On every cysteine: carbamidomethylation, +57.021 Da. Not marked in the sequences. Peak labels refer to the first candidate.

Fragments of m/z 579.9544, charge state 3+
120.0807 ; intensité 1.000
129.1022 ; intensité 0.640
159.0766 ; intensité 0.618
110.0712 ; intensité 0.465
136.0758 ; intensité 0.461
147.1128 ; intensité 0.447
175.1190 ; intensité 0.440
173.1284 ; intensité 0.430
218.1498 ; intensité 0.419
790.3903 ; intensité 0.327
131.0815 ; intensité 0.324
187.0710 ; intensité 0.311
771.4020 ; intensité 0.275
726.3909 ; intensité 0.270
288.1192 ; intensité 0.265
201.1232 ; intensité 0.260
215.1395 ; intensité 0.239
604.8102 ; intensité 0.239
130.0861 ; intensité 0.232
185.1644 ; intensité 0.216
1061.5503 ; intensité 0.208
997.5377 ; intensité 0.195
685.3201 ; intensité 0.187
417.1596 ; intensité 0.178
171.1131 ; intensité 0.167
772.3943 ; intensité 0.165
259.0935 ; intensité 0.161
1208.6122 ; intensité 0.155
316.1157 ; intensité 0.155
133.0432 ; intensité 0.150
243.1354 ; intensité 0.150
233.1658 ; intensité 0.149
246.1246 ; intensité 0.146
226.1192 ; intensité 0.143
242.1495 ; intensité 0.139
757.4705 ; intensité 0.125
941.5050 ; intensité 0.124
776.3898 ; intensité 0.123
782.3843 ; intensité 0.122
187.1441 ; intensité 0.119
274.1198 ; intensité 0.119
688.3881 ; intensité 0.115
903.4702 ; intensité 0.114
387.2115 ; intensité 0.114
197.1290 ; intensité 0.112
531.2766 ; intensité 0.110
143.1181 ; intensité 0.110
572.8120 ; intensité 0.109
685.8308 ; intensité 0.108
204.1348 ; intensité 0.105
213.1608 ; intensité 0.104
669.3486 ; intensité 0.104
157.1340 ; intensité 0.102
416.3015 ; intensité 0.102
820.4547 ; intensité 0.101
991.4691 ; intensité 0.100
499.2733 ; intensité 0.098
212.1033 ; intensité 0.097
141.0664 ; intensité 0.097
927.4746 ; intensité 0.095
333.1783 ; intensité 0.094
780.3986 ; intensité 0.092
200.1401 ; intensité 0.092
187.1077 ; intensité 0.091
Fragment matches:
  147.1128 y1
  218.1498 y2
  333.1783 y3
  790.3903 y7
  903.4702 y8
  1061.5503 y10
  531.2766 y10(2+)
  1208.6122 y11
  604.8102 y11(2+)
  159.0766 b2
  288.1192 b3
  417.1596 b4
  129.1022 y1-H2O
  130.0861 y1-NH3
  200.1401 y2-H2O
  201.1232 y2-NH3
  726.3909 y7-CH4SO
  997.5377 y10-CH4SO
  499.2733 y10-CH4SO(2+)
  572.8120 y11-CH4SO(2+)
  141.0664 b2-H2O
  131.0815 a2
  316.1157 int GEE
  120.0807 Imm-F
Peptide candidates:
#1 TGEEIFGTIGM[+15.9949]RPN[+0.9840]AK (95%)
#2 TGEEIFGTIGMRP[+15.9949]N[+0.9840]AK (5%)
Localization is not certain.
Formula: C74H120N20O26S
Calculated mass: 1736.8403 Da
Share of listed intensity explained: 50%
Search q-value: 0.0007
Source protein: Protein arginine N-methyltransferase 1 (PRMT1, Q99873)

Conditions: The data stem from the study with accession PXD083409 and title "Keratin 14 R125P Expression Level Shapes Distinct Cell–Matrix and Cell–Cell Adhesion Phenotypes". In terms of species, the sample is from Homo sapiens. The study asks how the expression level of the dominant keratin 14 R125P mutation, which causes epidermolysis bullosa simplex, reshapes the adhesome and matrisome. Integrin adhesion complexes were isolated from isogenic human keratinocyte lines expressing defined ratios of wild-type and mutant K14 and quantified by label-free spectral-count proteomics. Sample details: material: integrin adhesion complexes from keratinocytes; time: 72 h culture; extract: DTBP-crosslinked integrin adhesion complex isolation, in-gel trypsin digestion. Proteins were digested with trypsin. Run on Q Exactive HF.